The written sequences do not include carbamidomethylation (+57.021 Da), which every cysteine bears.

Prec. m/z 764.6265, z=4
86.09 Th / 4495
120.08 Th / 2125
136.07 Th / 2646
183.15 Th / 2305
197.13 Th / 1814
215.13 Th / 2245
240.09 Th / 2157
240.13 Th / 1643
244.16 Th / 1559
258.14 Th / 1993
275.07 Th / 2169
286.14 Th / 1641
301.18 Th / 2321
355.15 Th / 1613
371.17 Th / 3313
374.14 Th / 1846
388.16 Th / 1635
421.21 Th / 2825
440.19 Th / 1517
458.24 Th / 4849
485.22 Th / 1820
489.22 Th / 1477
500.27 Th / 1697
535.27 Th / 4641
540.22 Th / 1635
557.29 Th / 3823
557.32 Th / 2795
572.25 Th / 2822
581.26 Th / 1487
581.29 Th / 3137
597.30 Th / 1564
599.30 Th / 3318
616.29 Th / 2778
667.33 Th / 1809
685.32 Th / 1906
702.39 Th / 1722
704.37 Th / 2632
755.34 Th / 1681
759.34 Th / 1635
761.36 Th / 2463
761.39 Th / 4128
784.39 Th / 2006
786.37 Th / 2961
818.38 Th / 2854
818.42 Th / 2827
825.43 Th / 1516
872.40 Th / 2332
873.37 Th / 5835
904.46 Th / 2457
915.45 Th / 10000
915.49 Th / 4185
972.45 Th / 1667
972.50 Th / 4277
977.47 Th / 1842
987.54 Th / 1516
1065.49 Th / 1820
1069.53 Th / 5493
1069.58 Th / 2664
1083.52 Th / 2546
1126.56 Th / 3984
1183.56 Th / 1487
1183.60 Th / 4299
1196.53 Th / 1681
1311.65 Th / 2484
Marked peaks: y7 at 704.37; y8 +G at 761.39; y9 +G at 818.42; y10 +P at 915.45; y10 2+ at 458.24; y11 +G at 972.50; y12 +P at 1069.53; y12 2+ at 535.27; y13 +G at 1126.56; y14 +G at 1183.60; y16 +GA at 1311.65; b5 at 599.30; b6 +C at 759.34; b7 +N at 873.37; b9 +PI at 1083.52; b5-H2O at 581.29; b9-H2O at 1065.49; int SGLY at 421.21; int CNPI at 485.22
Top candidate: ELEQVCNPIISGLYQGAGGPGPGGFGAQGPK (confidence 90%)
Mass error: -3.3 ppm
Backbone bonds with an ion: 13 of 30
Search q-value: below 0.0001
Source protein: Heat shock 70 kDa protein 1A (HSPA1A, P0DMV8)
Position in protein: 598-628

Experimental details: organism=Homo sapiens. Conditions of this sample: strain: 201B7 (induced pluripotent stem cell line); material: cells. For digestion, trypsin was used. Acquisition was done on TripleTOF 5600.